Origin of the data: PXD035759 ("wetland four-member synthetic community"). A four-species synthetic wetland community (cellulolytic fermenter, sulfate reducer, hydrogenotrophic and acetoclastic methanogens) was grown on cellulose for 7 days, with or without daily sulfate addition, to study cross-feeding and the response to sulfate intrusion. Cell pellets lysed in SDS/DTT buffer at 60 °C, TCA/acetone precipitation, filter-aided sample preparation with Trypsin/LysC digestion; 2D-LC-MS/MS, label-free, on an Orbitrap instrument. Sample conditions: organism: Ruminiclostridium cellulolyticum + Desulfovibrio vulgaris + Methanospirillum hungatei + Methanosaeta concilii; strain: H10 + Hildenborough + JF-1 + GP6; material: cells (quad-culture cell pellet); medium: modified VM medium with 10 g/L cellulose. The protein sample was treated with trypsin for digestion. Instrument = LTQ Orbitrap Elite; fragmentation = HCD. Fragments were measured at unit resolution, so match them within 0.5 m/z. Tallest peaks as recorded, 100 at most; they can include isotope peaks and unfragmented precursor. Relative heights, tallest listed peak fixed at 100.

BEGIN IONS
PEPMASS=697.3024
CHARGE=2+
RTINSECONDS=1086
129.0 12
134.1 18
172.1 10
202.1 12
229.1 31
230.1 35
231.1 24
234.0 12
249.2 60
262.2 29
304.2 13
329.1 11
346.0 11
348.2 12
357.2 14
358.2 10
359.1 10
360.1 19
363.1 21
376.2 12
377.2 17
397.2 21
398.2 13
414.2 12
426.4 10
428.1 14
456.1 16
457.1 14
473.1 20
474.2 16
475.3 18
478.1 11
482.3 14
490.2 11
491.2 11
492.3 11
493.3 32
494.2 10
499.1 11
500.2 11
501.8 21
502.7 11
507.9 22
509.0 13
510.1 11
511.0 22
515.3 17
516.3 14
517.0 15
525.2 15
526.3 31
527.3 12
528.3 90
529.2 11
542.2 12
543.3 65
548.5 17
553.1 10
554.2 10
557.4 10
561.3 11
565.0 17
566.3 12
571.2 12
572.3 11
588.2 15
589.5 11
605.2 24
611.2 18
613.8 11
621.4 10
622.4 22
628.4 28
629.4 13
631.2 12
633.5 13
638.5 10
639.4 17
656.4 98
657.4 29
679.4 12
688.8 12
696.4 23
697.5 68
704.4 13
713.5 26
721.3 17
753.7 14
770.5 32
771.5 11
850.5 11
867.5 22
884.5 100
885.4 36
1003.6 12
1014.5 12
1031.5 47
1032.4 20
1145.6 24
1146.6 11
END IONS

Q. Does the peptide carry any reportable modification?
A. No.

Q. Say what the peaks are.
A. 134.1 y1, 249.2 y2, 363.1 y3, 414.2 b4, 543.3 b5, 656.4 b6, 713.5 b7, 770.5 b8, 884.5 b9, 1031.5 b10, 1145.6 b11, 492.3 y4-H2O, 721.3 y7-NH3, 397.2 b4-NH3, 526.3 b5-NH3, 639.4 b6-NH3, 867.5 b9-NH3, 1014.5 b10-NH3, 527.3 b5-NH3 iso1, 657.4 b6 iso1, 771.5 b8 iso1, 885.4 b9 iso1, 1032.4 b10 iso1, 1146.6 b11 iso1

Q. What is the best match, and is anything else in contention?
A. KGNNEIGGNFNDD
How sure: 99%

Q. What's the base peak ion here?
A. The peak at m/z 884.5 is assigned to b9, which represents the first 9 residues (KGNNEIGGN), charge 1+.